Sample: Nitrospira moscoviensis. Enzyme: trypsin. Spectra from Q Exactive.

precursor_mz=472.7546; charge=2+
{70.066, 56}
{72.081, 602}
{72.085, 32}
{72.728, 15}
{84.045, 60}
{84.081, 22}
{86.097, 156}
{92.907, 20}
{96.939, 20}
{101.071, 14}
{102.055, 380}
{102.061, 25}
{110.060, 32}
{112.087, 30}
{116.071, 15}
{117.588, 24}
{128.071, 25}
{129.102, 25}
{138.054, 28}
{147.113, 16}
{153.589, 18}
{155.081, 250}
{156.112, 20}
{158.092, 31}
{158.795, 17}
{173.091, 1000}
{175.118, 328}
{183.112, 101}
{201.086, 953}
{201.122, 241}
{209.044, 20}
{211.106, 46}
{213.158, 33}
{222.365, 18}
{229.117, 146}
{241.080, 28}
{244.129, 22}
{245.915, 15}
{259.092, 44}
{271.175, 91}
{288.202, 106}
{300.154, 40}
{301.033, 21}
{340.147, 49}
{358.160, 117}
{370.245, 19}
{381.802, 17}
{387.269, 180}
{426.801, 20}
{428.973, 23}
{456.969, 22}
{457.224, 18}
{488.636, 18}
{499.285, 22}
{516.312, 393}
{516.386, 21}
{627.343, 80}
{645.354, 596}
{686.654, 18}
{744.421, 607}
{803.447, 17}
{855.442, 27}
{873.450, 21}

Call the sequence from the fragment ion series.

Precursor (2+) at m/z 472.7546: neutral mass 943.495 Da.

For the y series, read from the C-terminus and start from water plus a proton (19.018):
y1 175.118: +156.100 = R
y2 288.202: +113.084 = L/I
y3 387.269: +99.067 = V
y4 516.312: +129.043 = E
y5 645.354: +129.042 = E
y6 744.421: +99.067 = V
How far from the last y ion to MH+? 200.08 = a gap that fits A + E, or C + P (order open)

We read the b series from the N-terminus, starting from a proton (1.007):
b2 201.086: +200.079 = a gap that fits A + E, or C + P (order open)
b3 300.154: +99.068 = V

What the steps support is <200.079>VEEVLR; they leave the rest open. Leu and Ile weigh the same, so both are written L.

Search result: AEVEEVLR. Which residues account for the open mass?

- AE: calculated 200.080, observed 200.079
Whole peptide: calculated 943.497 Da, measured 943.495.

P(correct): 99%
Annotated peaks: 173.09 a2, 201.09 b2, 744.42 y6, 72.08 imm(V), 645.35 y5, 516.31 y4, 102.06 imm(E), 175.12 y1, 201.12 int EV-CO, 387.27 y3, 86.10 imm(L/I), 229.12 int EV, 358.16 int EVE, 288.20 y2, 271.18 y2-NH3, 627.34 y5-H2O, 84.05 imm(E-H2O), 340.15 int EVE-H2O, 211.11 int EV-H2O, 259.09 int EE, 300.15 b3, 213.16 int VL, 158.09 y1-NH3, 112.09 imm(R-NH3), 241.08 int EE-H2O, 499.29 y4-NH3, 370.25 y3-NH3, 457.22 int VEEV